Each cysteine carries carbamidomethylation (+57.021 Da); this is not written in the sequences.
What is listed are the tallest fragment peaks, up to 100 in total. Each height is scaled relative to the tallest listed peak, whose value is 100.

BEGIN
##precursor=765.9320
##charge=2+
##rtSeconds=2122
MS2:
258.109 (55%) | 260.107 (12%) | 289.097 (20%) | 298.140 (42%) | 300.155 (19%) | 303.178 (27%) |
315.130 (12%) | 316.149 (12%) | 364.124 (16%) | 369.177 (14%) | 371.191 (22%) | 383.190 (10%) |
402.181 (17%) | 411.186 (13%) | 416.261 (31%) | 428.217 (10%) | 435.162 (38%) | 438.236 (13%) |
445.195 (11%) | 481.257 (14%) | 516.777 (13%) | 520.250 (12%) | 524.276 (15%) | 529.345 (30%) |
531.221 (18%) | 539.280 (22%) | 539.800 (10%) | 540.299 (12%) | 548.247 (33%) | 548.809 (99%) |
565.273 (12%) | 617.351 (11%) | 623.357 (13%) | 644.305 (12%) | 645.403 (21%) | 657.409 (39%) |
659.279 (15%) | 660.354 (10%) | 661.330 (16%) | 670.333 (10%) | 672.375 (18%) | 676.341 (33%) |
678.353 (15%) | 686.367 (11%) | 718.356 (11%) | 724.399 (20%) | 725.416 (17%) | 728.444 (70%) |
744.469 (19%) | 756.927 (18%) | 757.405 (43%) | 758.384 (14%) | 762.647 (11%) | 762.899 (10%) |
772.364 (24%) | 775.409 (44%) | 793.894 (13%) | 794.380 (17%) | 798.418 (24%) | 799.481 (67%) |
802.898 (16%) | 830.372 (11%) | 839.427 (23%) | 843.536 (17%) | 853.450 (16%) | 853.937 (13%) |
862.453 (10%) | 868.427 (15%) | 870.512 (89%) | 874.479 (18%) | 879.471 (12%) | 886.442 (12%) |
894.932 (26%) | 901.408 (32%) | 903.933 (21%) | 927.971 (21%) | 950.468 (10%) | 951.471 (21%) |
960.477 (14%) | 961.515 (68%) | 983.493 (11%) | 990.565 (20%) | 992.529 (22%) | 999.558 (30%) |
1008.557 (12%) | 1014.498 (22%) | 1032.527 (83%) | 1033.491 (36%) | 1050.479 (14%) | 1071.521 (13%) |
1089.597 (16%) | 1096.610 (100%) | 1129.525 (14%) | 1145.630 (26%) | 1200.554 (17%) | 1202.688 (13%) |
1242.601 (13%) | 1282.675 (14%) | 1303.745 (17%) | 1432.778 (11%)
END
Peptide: QADLLM(ox)VVGTINLK
Match probability: 0.90
Also possible: none in contention
Elemental formula: C67H119N17O21S
Calculated mass: 1529.8487 Da
Mass error: +0.5 ppm
Matched intensity: 9%
Backbone bonds with an ion: 6 of 13
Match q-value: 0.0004
Protein: NADH-quinone oxidoreductase subunit B (nuoB, Q1D8S3)
Protein positions: 75-88
Residues whose order the peaks leave open: Q1-D3, G9-K14
Annotation: y6 (645.403) | y7 (744.469) | y8 (843.536) | y9 (990.565) | b3 (315.130) | b4 (428.217) | b4-NH3 (411.186) | b5-NH3 (524.276) | b6-H2O (670.333) | precursor-H2O 2+ (756.927) | precursor-NH3 2+ (757.405)
Probable co-eluting peptide: DAALCQLELGEPEAAAQLLQR (3+), giving b3 (258.109) | y2 (303.178) | y5 (657.409) | y6 (728.444) | y7 (799.481) | y9 (999.558) | b9 (1014.498) | b10 (1071.521)

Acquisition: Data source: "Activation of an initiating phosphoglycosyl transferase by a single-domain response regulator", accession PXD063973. Organism(s): Myxococcus xanthus DK 1622. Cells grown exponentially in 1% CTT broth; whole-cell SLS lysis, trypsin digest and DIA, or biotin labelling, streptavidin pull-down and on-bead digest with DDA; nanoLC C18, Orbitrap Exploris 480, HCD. Proteolysis was carried out with trypsin. Spectra were recorded on Orbitrap Exploris 480 using HCD fragmentation.